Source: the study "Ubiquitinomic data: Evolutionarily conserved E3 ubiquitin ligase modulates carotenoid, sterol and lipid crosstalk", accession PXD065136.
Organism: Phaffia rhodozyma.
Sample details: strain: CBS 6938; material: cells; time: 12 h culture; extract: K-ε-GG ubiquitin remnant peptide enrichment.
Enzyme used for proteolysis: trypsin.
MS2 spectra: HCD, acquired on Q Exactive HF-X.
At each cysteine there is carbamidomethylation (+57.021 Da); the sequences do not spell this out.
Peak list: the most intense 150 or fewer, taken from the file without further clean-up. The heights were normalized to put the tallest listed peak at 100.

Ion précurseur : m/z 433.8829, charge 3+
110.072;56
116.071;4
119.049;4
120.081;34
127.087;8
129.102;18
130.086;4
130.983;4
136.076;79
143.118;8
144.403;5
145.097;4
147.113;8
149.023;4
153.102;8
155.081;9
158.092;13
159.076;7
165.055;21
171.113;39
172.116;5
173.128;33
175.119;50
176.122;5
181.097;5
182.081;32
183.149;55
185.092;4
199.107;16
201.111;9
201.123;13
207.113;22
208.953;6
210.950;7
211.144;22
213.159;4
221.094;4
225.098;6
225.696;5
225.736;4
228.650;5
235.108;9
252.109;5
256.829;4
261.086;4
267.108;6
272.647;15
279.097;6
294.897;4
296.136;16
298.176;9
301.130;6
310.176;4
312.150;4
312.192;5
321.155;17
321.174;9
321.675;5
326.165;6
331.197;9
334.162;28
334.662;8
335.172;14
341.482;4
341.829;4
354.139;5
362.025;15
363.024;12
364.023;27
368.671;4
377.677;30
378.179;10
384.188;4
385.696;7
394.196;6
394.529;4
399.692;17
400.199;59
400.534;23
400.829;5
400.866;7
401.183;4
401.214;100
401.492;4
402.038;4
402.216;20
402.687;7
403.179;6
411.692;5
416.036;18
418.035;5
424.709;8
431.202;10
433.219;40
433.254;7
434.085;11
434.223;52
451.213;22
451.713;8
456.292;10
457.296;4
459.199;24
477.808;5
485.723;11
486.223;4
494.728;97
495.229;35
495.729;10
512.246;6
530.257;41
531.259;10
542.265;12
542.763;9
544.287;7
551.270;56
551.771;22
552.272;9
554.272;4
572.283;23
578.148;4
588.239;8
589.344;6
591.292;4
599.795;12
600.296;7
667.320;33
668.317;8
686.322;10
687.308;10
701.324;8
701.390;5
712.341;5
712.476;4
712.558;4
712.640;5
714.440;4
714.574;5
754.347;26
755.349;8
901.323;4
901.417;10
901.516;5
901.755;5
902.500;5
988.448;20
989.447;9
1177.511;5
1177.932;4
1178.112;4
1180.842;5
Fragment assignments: 175.119 = y1, 401.214 = y3, 201.111 = y3(2+), 530.257 = y4, 667.320 = y5, 334.162 = y5(2+), 754.347 = y6, 377.677 = y6(2+), 901.417 = y7, 451.213 = y7(2+), 988.448 = y8, 494.728 = y8(2+), 551.270 = y9(2+), 599.795 = y10(2+), 400.199 = y10(3+), 199.107 = b2, 312.192 = b3, 385.696 = b7(2+), 158.092 = y1-NH3, 384.188 = y3-NH3, 512.246 = y4-H2O, 368.671 = y6-H2O(2+), 485.723 = y8-H2O(2+), 542.265 = y9-H2O(2+), 181.097 = b2-H2O, 171.113 = a2, 173.128 = internal LS-CO, 183.149 = internal PL-CO, 201.123 = internal LS, 207.113 = internal SF-CO, 211.144 = internal PL, 225.098 = internal SH, 235.108 = internal SF, 267.108 = internal HE, 298.176 = internal PLS, 354.139 = internal SHE, 459.199 = internal SFSH, 110.072 = imm(H), 120.081 = imm(F), 172.116 = a2 iso1, 176.122 = y1 iso1, 334.662 = y5(2+) iso1, 378.179 = y6(2+) iso1, 400.534 = y10(3+) iso1, 400.866 = y10(3+) iso2, 402.216 = y3 iso1, 451.713 = y7(2+) iso1, 486.223 = y8-H2O(2+) iso1, 495.229 = y8(2+) iso1, 495.729 = y8(2+) iso2, 531.259 = y4 iso1, 542.763 = y9-H2O(2+) iso1, 551.771 = y9(2+) iso1, 552.272 = y9(2+) iso2, 600.296 = y10(2+) iso1, 755.349 = y6 iso1, 989.447 = y8 iso1
Match: TPLSFSHEPER (very high)
Modifications: none
Molecular formula: C57H86N16O19
Monoisotopic mass: 1298.6255 Da
Precursor mass error: +1.0 ppm
Share of listed intensity explained: 59%
Protein: C-1-tetrahydrofolate synthase, cytoplasmic (A0A0F7SN47)
Order taken from the database: P9-E10